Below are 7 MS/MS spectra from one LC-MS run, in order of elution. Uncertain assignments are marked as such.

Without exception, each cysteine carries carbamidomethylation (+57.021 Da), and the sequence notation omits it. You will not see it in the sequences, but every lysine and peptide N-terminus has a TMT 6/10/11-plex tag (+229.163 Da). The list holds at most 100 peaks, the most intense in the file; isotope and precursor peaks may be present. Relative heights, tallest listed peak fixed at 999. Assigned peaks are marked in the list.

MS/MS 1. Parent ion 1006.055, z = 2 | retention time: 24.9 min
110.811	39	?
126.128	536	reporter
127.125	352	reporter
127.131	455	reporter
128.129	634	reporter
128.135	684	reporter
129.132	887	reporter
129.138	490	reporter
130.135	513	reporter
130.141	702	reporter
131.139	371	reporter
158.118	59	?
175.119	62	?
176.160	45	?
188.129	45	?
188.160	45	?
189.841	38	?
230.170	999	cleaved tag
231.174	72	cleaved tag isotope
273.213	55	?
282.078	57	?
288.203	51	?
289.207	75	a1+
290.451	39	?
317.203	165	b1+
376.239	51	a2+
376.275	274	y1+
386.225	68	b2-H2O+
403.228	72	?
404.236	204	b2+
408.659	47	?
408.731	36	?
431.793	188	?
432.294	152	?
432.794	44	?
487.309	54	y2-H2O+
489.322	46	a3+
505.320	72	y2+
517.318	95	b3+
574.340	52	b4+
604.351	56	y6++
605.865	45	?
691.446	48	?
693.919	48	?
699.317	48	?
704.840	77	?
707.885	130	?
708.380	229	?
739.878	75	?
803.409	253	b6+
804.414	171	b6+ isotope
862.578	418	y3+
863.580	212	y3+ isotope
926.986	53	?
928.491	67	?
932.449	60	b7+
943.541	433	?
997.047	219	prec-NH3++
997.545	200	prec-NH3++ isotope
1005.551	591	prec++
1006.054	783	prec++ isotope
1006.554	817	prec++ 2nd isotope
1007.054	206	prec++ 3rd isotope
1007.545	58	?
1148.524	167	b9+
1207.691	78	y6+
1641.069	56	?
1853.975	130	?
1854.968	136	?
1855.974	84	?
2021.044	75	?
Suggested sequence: SSLGNDETDKEK via the M+1 peak (confident)
Modifications: only the fixed ones
Matched intensity: 81%

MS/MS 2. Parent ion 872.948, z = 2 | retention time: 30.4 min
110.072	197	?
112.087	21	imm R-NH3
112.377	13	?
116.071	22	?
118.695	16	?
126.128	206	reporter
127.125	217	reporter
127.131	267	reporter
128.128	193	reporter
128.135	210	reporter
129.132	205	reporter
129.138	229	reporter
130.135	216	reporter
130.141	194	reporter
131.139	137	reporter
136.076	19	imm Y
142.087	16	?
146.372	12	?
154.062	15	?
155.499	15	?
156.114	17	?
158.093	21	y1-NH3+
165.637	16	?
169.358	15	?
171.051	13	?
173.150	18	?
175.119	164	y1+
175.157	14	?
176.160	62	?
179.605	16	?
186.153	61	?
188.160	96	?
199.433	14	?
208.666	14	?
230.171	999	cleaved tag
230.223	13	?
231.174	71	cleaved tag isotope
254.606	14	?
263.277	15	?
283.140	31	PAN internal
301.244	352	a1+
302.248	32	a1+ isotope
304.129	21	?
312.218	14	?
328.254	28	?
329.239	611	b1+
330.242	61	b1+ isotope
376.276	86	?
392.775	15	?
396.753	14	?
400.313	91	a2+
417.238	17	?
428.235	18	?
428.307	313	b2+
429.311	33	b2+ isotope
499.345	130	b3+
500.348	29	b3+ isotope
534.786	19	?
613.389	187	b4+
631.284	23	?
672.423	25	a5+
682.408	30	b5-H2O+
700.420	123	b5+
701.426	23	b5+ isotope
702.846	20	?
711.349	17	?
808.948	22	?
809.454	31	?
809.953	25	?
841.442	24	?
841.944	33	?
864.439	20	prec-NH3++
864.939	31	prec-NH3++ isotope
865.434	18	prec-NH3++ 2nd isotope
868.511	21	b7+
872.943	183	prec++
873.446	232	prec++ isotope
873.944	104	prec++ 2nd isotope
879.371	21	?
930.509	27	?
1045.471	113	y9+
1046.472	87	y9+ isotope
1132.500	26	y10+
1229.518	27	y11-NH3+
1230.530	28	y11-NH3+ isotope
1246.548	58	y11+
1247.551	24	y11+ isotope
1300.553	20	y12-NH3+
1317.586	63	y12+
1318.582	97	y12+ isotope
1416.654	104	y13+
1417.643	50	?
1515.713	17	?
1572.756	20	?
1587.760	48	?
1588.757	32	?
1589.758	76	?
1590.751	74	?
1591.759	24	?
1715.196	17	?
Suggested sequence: VVANSPANAD(-h2o)YQER (likely); else VVANSPANADYQE(-h2o)R (unlikely)
The site of the modification is ambiguous.

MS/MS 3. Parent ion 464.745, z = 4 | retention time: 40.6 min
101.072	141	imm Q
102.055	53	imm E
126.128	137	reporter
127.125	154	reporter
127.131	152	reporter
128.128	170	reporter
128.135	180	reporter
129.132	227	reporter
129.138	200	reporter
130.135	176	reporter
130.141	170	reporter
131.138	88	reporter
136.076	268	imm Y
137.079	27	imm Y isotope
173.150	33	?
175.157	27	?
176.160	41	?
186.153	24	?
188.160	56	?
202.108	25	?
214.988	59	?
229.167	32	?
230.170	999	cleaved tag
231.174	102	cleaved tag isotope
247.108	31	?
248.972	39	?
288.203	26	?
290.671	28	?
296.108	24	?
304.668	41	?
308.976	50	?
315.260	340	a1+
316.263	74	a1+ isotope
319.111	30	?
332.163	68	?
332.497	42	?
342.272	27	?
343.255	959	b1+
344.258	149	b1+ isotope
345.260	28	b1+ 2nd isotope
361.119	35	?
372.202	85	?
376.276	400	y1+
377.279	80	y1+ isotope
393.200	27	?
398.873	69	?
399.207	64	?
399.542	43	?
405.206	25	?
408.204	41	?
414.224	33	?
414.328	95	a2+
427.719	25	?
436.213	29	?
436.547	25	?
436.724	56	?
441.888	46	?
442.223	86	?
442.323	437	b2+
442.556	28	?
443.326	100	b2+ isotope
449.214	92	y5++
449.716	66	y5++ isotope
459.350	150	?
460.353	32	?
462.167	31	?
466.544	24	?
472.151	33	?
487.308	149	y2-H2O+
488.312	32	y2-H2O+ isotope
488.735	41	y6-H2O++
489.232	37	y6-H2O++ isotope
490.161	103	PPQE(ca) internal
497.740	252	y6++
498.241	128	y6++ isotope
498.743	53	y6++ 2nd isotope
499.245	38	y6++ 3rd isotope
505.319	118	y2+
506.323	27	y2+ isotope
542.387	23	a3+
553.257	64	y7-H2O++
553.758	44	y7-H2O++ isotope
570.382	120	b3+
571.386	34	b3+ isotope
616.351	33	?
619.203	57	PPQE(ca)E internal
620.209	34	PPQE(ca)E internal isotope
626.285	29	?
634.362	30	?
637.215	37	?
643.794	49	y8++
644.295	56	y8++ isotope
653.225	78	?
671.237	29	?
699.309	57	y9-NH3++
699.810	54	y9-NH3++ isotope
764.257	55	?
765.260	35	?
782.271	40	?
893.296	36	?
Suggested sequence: LVQYEPPQEEK plus a calcium ion in place of two protons (+37.947 Da), site not determined (probable)

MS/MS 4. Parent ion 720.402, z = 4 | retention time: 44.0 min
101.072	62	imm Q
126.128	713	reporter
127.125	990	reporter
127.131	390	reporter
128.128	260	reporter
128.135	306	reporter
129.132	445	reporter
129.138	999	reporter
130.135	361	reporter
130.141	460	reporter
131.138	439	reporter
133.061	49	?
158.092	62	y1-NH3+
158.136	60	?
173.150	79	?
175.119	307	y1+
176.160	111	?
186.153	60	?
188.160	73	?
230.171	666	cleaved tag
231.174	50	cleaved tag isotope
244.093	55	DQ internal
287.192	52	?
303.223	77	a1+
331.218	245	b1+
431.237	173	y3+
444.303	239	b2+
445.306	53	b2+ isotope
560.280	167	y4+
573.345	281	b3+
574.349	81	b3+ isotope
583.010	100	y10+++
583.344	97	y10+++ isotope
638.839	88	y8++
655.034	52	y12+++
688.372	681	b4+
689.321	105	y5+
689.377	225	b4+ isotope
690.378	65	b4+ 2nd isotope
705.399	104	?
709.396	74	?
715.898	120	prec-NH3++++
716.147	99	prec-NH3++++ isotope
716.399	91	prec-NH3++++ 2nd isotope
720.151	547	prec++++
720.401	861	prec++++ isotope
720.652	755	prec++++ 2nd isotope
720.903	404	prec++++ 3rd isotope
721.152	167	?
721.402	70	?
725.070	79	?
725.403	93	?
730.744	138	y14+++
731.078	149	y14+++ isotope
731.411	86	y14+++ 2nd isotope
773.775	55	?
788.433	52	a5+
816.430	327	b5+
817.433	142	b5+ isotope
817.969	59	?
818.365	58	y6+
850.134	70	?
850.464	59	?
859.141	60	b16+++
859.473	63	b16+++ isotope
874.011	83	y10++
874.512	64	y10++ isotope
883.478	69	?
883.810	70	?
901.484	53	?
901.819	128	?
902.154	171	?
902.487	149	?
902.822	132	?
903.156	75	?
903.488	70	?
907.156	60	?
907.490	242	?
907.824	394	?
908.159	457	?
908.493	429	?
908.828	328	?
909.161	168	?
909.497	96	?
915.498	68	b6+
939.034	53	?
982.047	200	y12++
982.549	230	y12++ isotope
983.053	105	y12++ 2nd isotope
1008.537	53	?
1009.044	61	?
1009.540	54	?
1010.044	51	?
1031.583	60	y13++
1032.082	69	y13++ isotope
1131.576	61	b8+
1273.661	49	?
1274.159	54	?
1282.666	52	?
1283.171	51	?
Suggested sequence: TLEDQVSELKTKEEEQQR via the M+1 peak (confident)
Modifications: only the fixed ones
Matched intensity: 74%

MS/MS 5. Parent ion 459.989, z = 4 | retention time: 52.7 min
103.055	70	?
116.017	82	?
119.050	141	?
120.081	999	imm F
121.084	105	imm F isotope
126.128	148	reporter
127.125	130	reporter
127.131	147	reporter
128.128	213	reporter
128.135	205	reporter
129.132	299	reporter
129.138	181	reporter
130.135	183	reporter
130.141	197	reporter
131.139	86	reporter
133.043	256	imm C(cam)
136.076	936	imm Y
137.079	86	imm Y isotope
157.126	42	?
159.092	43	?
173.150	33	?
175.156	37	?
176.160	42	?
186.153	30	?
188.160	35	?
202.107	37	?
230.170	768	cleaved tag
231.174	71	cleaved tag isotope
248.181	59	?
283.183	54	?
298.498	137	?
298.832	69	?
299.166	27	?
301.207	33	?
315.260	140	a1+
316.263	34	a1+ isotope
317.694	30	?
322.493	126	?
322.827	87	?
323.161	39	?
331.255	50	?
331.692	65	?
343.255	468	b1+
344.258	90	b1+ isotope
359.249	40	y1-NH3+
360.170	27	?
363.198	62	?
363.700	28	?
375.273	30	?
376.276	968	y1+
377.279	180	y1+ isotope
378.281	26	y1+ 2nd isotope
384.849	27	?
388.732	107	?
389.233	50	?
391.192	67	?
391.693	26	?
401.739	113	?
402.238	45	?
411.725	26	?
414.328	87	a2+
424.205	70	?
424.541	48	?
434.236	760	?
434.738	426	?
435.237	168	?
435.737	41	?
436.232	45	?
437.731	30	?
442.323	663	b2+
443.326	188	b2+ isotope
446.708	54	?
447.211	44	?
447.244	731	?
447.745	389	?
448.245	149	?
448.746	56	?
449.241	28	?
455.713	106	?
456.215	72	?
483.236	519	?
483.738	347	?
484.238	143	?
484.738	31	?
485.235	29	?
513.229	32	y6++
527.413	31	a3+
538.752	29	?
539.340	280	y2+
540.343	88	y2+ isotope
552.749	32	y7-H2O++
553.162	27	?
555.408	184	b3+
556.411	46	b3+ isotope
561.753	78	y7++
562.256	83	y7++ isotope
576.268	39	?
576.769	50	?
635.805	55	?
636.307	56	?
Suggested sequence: LVICPDEGFYK and a calcium ion in place of two protons (+37.947 Da), position not fixed by the fragments (probable)

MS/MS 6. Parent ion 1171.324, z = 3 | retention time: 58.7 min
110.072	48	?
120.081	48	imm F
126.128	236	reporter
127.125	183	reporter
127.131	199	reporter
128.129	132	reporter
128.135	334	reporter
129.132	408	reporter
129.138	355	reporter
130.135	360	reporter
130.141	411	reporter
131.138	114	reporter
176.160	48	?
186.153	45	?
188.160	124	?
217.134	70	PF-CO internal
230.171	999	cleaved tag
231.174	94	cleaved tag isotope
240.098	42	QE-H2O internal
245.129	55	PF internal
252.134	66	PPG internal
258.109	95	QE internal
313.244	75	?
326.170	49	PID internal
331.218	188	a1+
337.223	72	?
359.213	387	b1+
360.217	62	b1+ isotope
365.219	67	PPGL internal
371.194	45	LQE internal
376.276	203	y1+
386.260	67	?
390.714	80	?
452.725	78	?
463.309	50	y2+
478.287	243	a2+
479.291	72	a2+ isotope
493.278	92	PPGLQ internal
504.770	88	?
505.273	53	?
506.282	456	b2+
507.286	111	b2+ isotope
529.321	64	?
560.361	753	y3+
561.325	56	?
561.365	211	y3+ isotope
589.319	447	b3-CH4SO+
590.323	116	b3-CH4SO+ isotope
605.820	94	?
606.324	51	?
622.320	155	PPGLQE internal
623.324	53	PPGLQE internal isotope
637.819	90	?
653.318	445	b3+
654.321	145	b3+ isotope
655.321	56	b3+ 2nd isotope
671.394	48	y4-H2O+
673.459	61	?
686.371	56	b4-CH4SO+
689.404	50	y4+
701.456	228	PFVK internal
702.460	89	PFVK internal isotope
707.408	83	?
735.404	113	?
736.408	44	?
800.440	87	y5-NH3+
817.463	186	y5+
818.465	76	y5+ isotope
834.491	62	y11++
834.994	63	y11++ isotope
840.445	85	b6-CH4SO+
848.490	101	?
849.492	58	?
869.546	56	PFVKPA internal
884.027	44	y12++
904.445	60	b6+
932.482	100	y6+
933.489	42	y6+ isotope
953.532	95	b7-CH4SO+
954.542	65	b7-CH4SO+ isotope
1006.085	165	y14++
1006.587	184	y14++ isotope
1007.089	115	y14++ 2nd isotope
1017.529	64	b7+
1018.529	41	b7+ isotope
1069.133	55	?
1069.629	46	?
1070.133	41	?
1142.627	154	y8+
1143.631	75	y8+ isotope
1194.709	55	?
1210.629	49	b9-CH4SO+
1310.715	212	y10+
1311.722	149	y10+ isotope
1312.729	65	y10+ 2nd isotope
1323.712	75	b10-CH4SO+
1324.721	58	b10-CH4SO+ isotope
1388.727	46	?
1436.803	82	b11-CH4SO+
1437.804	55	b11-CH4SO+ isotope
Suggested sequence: EFM(ox)PPGLQELIPFVKPAPIDQEPSK via the M+1 peak (confident)
Modifications: oxidation on M3
Matched intensity: 86%

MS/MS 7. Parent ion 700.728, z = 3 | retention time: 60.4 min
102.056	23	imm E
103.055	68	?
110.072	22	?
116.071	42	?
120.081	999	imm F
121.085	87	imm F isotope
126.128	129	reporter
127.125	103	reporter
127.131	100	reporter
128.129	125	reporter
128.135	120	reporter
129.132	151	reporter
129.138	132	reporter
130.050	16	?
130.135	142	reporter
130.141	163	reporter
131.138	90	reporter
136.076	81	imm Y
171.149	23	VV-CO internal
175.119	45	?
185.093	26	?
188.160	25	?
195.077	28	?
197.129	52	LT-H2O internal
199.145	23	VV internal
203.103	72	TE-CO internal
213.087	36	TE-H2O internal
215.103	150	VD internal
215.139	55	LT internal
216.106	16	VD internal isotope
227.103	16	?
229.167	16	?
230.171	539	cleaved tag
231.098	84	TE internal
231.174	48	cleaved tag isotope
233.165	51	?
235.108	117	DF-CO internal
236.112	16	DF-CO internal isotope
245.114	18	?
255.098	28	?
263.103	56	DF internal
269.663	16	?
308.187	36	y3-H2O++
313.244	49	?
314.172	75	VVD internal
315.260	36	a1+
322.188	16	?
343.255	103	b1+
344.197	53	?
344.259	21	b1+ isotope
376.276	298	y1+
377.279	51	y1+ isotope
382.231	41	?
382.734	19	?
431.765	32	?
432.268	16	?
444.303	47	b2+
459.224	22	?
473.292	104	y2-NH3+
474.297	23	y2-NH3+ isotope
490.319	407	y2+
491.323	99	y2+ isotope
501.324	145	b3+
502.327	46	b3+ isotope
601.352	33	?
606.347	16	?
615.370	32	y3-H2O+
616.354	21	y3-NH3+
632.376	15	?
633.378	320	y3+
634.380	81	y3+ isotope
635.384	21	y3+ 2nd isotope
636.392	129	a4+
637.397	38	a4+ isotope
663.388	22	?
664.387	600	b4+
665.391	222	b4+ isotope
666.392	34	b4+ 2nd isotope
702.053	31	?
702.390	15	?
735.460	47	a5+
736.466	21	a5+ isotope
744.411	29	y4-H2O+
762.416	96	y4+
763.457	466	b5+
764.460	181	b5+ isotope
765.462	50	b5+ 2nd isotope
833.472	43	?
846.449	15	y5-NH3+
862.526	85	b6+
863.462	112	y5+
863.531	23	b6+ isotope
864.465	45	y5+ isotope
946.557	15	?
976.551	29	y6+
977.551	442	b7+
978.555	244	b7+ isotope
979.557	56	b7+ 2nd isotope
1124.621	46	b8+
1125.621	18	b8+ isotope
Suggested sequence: ITGYVVDFLTEE(me)NK (probable)
Modifications: methylation on E12
Matched intensity: 91%

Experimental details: The biological material was derived from Mus musculus. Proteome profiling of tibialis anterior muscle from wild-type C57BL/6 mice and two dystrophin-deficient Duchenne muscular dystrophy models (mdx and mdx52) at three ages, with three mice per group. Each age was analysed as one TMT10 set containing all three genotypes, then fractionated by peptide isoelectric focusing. Sample details: strain: C57BL/6 background; material: tibialis anterior muscle; health: mixed: healthy and Duchenne muscular dystrophy models; multiplexed genotypes: wild type, mdx, mdx52 (3 mice each); fraction: IEF fraction 43. Protein digestion was performed with trypsin. Acquisition: HCD on Q Exactive.